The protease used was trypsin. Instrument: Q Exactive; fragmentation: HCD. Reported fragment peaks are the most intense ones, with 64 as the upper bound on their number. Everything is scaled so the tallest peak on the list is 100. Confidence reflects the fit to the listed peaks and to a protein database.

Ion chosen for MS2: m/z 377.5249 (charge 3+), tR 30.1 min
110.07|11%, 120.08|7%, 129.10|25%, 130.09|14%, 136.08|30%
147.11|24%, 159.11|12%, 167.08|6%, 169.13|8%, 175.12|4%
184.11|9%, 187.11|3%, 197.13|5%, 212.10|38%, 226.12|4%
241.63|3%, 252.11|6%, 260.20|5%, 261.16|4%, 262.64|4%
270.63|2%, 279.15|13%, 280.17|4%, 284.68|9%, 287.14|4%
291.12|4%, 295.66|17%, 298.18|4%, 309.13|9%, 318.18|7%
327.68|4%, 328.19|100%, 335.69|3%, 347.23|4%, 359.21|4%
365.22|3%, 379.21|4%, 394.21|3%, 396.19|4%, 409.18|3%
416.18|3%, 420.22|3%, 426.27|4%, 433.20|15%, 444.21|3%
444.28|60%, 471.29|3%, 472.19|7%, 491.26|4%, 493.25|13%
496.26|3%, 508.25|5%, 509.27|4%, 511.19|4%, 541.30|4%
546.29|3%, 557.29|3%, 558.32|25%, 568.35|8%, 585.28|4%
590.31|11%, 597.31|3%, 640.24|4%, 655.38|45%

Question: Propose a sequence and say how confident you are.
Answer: GNHYILN(deam)GNK, probability 99%

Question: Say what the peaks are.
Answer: 136.08 imm. Y, 129.10 y1-H2O, 147.11 y1, 433.20 y4, 130.09 y1-NH3, 110.07 imm. H, 309.13 b3, 472.19 b4, 318.18 y3, 261.16 y2, 585.28 b5, 291.12 b3-H2O, 546.29 y5, 416.18 y4-NH3

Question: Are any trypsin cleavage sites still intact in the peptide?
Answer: No missed sites.

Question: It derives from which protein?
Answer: Isovaleryl-CoA dehydrogenase, mitochondrial (IVD, P26440, Homo sapiens), residues 187 to 196.